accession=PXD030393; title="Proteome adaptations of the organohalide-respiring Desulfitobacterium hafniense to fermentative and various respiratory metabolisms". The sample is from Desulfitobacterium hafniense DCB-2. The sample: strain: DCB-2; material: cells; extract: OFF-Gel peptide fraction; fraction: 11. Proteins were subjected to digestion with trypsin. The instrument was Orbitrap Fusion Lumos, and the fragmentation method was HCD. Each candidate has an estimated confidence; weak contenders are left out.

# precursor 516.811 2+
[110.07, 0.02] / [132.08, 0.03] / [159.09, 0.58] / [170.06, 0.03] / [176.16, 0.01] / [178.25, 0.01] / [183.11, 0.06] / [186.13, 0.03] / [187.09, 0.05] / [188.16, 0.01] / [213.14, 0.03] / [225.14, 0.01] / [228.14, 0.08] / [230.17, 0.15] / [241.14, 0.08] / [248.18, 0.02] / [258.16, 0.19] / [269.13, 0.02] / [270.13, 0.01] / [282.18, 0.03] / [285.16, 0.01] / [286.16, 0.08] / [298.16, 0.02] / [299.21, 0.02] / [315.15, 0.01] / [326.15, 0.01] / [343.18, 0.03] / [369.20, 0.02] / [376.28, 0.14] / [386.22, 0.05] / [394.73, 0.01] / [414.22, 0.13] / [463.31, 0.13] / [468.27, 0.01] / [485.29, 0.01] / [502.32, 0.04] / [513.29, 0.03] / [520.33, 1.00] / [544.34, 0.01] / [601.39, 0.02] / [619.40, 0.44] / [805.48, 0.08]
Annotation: 376.28 is y1 +K(tmt) | 463.31 is y2 +S | 520.33 is y3 +G | 619.40 is y4 +V | 805.48 is y5 +W | 228.14 is b3 +AGV | 414.22 is b4 +W | 513.29 is b5 +V | 502.32 is y3-H2O | 601.39 is y4-H2O | 394.73 is y5-NH3++ | 386.22 is a4 | 485.29 is a5 | 258.16 is internal VW-CO | 286.16 is internal VW | 343.18 is internal GVW | 159.09 is W immonium | 230.17 is intact tag
Proposed sequence: AGVWVGSK(tmt)
Conf.: 99%
Calculated monoisotopic mass: 1031.5967 Da; Cleavages seen: 5 of 7; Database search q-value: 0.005; From protein: 3-chloro-4-hydroxyphenylacetate reductive dehalogenase (cprA, P81594); Residues: 400-407; Precursor neutral mass: 1031.607 Da